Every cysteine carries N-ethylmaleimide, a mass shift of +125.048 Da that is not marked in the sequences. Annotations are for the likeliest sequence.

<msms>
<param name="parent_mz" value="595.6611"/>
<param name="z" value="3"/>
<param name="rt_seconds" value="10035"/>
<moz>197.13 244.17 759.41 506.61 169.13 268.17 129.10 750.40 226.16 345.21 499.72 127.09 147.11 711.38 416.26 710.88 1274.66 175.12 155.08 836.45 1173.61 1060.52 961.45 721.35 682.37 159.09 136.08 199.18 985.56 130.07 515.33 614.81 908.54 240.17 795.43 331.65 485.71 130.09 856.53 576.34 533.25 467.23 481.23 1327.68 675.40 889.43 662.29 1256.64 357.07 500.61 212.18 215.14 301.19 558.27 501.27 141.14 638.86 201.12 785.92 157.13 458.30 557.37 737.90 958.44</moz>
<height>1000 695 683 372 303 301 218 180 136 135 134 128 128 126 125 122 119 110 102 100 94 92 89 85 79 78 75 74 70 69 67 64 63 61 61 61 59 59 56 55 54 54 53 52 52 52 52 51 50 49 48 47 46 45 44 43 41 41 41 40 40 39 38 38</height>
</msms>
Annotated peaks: 147.11 = y1, 244.17 = y2, 345.21 = y3, 458.30 = y4, 557.37 = y5, 856.53 = y7, 985.56 = y8, 638.86 = y11++, 682.37 = y12++, 710.88 = y13++, 759.41 = y14++, 506.61 = y14+++, 197.13 = b2, 268.17 = b3, 558.27 = b11++, 614.81 = b12++, 1327.68 = b13, 129.10 = y1-H2O, 130.09 = y1-NH3, 226.16 = y2-H2O, 750.40 = y14-H2O++, 785.92 = y15-H2O++, 169.13 = a2, 240.17 = a3, 127.09 = int. PG-CO, 155.08 = int. PG, 215.14 = int. LT, 533.25 = int. PGSGPH, 159.09 = W immonium, 711.38 = y13++ isotope
Candidate: (+26.02)-LGAPGSGPHEWLVLTPK
Confidence in the match: more likely than not, 75%
Other possibilities: nothing close
Measured neutral mass: 1783.961 Da

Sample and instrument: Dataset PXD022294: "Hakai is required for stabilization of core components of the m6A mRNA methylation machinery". The sample material stems from Drosophila melanogaster. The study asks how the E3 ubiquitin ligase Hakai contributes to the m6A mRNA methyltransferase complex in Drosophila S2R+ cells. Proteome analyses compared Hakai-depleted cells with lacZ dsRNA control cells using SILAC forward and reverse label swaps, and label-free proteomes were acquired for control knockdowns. Sample conditions: strain: S2R+; material: cells; genotype: control knockdown (lacZ dsRNA). Enzyme used for proteolysis: trypsin. MS instrument: Q Exactive Plus | fragmentation: HCD.